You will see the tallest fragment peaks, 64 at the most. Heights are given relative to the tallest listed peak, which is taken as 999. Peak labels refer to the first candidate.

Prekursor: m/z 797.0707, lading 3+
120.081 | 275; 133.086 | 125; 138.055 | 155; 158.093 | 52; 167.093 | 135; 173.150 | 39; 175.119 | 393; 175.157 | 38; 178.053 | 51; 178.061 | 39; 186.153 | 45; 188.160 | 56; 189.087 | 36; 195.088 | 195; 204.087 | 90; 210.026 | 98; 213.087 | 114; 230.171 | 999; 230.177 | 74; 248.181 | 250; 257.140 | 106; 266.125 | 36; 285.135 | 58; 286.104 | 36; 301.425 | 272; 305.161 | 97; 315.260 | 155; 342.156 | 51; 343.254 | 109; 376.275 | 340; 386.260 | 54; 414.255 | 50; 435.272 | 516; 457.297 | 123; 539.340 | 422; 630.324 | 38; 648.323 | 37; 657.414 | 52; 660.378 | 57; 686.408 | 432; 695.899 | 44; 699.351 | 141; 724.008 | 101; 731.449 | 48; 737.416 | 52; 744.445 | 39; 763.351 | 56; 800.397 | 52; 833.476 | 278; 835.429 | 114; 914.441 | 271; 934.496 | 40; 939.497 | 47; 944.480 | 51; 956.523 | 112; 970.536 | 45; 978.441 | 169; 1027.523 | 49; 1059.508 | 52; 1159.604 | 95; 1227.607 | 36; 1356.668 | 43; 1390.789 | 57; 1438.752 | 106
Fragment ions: 120.08: F immonium, 230.17: tag ion, 266.13: int AGH, 342.16: int GHF, 376.28: y(1), 386.26: a(2), 414.26: b(2), 539.34: y(2), 648.32: b(4), 686.41: y(3), 699.35: b(5)-CH4SO, 763.35: b(5), 800.40: b(6)-CH4SO, 833.48: y(4), 914.44: b(7)-CH4SO, 970.54: y(5), 978.44: b(7), 1027.52: b(8)-CH4SO, 1227.61: b(10)-CH4SO
Sequence: (tmt)-PSM(ox)SDTNLAEAGHFFYK(tmt) (good)
Mods: a TMT 6/10/11-plex tag on the N-terminus, oxidation on M3 and a TMT 6/10/11-plex tag on K17; Molecular formula: C102[13C]8H163N23[15N]2O32S; Monoisotopic mass: 2388.1826 Da; Precursor error: +3.2 ppm; From protein: Protein piccolo (Pclo, Q9QYX7); Position in protein: 2921-2937; Taxon: Mus musculus; Precursor neutral mass: 2388.190 Da; Stretches of unproven order: P1-S2, M3-S4, T6-N7, L8-G12

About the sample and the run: The sample under study is from Mus musculus. Recorded for this sample: run type: fraction series; material: hippocampus; time: 12 months of age; extract: RIPA-insoluble fraction (8 M urea, 2% SDS); tmt mix: wild type and N40K transgenic; fraction: 15. Protease used: trypsin. MS2 spectra: HCD, acquired on Q Exactive HF.